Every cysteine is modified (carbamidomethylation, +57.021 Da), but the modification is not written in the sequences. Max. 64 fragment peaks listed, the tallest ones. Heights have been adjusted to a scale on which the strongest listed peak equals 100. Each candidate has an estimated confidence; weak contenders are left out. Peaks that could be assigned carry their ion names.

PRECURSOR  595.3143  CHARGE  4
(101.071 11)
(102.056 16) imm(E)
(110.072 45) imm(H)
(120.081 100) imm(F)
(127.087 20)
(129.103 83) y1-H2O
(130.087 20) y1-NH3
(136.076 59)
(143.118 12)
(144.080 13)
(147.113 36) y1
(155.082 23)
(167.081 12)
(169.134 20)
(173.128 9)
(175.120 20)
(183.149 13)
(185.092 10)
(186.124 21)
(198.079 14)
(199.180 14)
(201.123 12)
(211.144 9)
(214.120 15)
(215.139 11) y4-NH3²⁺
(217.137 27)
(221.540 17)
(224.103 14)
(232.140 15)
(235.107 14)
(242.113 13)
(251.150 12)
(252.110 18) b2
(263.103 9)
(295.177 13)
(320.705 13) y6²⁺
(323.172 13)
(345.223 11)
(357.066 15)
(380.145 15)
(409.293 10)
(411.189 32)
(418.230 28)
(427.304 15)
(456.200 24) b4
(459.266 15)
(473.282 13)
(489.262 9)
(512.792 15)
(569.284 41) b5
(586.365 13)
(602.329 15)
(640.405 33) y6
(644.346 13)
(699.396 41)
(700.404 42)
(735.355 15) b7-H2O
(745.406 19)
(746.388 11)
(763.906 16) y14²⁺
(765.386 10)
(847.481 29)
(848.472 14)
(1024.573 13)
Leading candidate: (carb)-AHFGLPSVEAEDKEGKPPISVK
Confidence in the match: very likely
Mods: carbamylation on the N-terminus
Elemental formula: C106H168N28O34
Calculated monoisotopic mass: 2377.2278 Da
Precursor error: +0.1 ppm
Bonds covered: 6 of 21
From protein: AP-1 complex subunit mu-1 (AP1M1, Q9BXS5)
Residues: 358-379
Neutral mass: 2377.228 Da
Residues whose order the peaks leave open: A1-H2, F3-G4, P6-V8, E9-K16, P17-V21

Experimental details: Source species: Homo sapiens. The protein sample was treated with trypsin for digestion. MS/MS fragmentation: HCD.